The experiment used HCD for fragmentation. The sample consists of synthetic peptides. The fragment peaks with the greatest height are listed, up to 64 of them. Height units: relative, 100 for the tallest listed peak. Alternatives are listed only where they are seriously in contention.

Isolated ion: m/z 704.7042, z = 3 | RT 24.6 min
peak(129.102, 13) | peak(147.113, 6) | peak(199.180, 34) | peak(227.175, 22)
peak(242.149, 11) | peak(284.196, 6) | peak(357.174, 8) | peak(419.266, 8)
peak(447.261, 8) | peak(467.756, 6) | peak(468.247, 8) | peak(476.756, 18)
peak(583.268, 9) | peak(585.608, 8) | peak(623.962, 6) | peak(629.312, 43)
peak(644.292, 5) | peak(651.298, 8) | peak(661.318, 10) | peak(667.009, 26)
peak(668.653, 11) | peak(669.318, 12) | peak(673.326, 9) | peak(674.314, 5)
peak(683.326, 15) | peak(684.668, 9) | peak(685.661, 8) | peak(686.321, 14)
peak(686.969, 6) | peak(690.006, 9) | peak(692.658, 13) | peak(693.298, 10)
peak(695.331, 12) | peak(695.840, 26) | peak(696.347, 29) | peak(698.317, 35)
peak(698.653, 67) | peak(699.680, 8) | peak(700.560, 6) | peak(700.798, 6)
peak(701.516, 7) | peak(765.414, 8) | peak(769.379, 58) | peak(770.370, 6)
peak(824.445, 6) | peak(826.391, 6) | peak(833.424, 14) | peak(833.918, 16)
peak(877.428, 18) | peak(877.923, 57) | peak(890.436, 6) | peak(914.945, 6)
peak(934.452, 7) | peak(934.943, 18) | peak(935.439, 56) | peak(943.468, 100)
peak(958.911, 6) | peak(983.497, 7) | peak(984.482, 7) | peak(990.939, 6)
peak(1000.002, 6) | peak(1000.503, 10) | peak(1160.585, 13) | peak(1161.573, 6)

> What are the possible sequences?
* IIGYKPASSQDQKIYSGEK (very strong)

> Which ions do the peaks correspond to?
129.102 = y1-18, 147.113 = y1, 199.180 = a2, 227.175 = b2, 284.196 = b3, 419.266 = a4, 447.261 = b4, 467.756 = y8-18^2+, 468.247 = y8-17^2+, 476.756 = y8^2+, 583.268 = y5, 629.312 = y17^3+, 667.009 = y18^3+, 696.347 = y6, 765.414 = b14^2+, 769.379 = y14^2+, 824.445 = y7, 833.424 = y15^2+, 914.945 = y16^2+, 934.452 = y17-18^2+, 934.943 = y17-17^2+, 943.468 = y17^2+, 983.497 = b18^2+, 1000.002 = y18^2+, 1000.503 = y18^2+ isotope, 1160.585 = b11